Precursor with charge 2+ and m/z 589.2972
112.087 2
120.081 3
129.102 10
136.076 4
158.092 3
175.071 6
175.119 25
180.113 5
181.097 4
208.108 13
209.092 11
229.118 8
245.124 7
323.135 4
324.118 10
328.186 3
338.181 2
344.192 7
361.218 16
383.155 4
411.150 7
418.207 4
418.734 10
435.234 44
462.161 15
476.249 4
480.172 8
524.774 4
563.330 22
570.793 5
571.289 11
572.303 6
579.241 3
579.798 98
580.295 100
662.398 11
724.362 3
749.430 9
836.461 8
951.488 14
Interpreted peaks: immonium R-NH3 (112.087); immonium Y (136.076); y_1-NH3 (158.092); int. SS (175.071); y_1 (175.119); b_2-H2O (208.108); b_2-NH3 (209.092); b_3-H2O (323.135); b_3-NH3 (324.118); y_2 (338.181); b_4-NH3 (411.150); y_3-NH3 (418.207); y_7++ (418.734); y_3 (435.234); y_8++ (476.249); y_9++ (524.774); y_4 (563.330); precursor-H2O++ (579.798); precursor-NH3++ (580.295); y_5 (662.398); b_7-H2O (724.362); y_6 (749.430); y_7 (836.461); y_8 (951.488)
Plausible peptides:
1. QPDSSVKPYR with an M+1 precursor 50%
2. Q(deam)PDSSVKPYR 40%
The 1 Da shift has two readings: isotope or deamidation.
Protein: Fibrinogen beta chain (FGB, P02675); Location: 258-267

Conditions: The sample material stems from Homo sapiens. Ejaculated human spermatozoa proteins fractionated and trypsin-digested; shotgun LC-MS/MS on Q Exactive instruments, with targeted LC-SRM and immunohistochemistry validation. The sample: material: ejaculated spermatozoa. For these spectra the fragmentation method was HCD.